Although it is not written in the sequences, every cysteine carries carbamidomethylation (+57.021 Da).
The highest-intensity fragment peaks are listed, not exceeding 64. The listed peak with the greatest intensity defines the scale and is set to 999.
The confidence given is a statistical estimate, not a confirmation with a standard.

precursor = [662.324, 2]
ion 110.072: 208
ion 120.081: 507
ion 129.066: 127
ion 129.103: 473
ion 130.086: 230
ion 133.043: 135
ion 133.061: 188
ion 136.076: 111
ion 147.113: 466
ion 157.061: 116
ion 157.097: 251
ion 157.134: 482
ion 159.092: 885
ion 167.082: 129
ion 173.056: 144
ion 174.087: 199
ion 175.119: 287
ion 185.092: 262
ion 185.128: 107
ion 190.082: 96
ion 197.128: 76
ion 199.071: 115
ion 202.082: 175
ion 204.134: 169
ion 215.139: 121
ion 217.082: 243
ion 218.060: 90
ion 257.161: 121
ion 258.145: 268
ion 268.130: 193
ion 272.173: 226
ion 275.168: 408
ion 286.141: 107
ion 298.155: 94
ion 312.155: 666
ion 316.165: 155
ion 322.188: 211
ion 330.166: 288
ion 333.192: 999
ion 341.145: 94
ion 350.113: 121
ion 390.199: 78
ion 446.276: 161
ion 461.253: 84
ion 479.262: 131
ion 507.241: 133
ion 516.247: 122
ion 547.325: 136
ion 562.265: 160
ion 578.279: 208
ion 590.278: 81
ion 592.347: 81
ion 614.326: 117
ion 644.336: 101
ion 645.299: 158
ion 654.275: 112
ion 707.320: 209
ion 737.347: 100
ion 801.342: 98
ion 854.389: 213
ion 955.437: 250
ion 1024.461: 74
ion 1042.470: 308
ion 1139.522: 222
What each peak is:
m/z 147.11: y1+
m/z 275.17: y2+
m/z 390.20: y3+
m/z 578.28: y5+
m/z 707.32: y6+
m/z 854.39: y7+
m/z 955.44: y8+
m/z 1042.47: y9+
m/z 1139.52: y10+
m/z 185.13: b2+
m/z 129.10: y1-H2O+
m/z 130.09: y1-NH3+
m/z 257.16: y2-H2O+
m/z 258.15: y2-NH3+
m/z 1024.46: y9-H2O+
m/z 157.13: a2+
m/z 268.13: internal-PST-H2O
m/z 286.14: internal-PST
m/z 120.08: F immonium
Suggested sequence: ALPSTFESTDQK
Assignment confidence: 99%
Modified residues: none; Chemical formula: C57H90N14O22; Share of listed intensity explained: 36%; Protein: Mitochondrial proton/calcium exchanger protein (LOC118276261, A0A2H1VBJ8); Location: 197-208; Organism: Spodoptera frugiperda; Termini: one end was not made by the enzyme; Order not fixed by the main ion series: A1-L2, S8-T9

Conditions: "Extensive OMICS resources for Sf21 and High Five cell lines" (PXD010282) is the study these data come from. Species listed for the study: Spodoptera frugiperda and Trichoplusia ni. Recorded for this sample: strain: Sf21; material: cells; extract: tryptic peptides, high pH reversed-phase prefractionated; method: MaxQuant Andromeda peak list, HCD FTMS. Cleaved with trypsin. Where isotope peaks gave a fragment's charge, it was converted to its singly charged m/z.